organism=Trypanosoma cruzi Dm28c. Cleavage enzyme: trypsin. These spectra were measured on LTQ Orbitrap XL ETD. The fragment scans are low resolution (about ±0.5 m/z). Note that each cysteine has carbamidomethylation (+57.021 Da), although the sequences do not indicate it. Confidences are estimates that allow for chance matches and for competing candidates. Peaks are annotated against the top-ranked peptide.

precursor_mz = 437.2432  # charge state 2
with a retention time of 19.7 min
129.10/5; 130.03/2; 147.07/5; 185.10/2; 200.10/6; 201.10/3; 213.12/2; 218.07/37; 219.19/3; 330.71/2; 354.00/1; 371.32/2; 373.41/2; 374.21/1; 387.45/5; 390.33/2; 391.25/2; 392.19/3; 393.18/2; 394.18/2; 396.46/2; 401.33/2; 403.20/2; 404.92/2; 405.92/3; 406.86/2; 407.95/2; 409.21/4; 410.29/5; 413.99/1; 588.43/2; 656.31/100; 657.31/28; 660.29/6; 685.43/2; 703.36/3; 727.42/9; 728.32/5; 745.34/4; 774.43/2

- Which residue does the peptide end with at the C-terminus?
  Residue: lysine (K).

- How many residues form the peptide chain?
  The peptide has 8 residues.

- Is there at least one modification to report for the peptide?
  No reportable modification.

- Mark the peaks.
  y1 +K at 147.07, y2 +A at 218.07, y6 at 703.36, y7 +A at 774.43, b6 at 656.31, b7 +A at 727.42, y1-H2O at 129.10, y2-H2O at 200.10, b6 isotope at 657.31, b7 isotope at 728.32

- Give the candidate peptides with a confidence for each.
  * VADRVDAK, 0.99

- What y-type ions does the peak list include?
  y1, y2, y6 and y7.